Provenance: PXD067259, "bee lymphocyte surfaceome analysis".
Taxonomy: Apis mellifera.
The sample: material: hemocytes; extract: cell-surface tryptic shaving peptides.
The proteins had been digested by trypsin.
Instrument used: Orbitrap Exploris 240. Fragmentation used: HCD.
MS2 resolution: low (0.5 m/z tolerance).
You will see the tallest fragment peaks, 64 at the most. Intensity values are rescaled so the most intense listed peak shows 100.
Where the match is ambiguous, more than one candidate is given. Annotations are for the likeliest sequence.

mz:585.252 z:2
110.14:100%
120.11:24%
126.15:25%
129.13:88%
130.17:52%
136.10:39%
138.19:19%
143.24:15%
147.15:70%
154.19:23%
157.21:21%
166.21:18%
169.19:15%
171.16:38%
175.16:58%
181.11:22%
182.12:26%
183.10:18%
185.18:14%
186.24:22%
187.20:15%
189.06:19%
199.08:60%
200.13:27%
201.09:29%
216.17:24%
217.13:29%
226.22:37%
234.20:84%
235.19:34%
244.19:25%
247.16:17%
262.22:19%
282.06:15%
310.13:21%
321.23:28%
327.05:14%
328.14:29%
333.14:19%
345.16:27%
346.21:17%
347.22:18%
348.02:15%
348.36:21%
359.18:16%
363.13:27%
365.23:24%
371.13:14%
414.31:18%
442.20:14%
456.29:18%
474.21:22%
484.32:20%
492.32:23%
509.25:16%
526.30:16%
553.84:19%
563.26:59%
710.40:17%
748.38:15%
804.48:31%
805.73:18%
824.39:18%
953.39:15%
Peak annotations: 120.11 (F immonium); 129.13 (y1-H2O); 147.15 (y1); 189.06 (a2); 199.08 (b2-H2O); 216.17 (y2-H2O); 217.13 (b2); 234.20 (y2); 328.14 (b3-H2O); 363.13 (y3); 442.20 (b4-H2O); 474.21 (y4-H2O); 492.32 (y4); 563.26 (y5); 710.40 (y6); 824.39 (y7); 953.39 (y8)
Best candidate: ESENFAEESK
Confidence in the match: confident
Modifications: none; Molecular formula: C48H72N12O22; Monoisotopic mass: 1168.4884 Da; Source protein: Myoneurin isoform X1 (552675, A0A7M7GKJ7); Location: 187-196; Organism: Apis mellifera; Neutral mass: 1168.489 Da; Peptide ends: one end was not made by the enzyme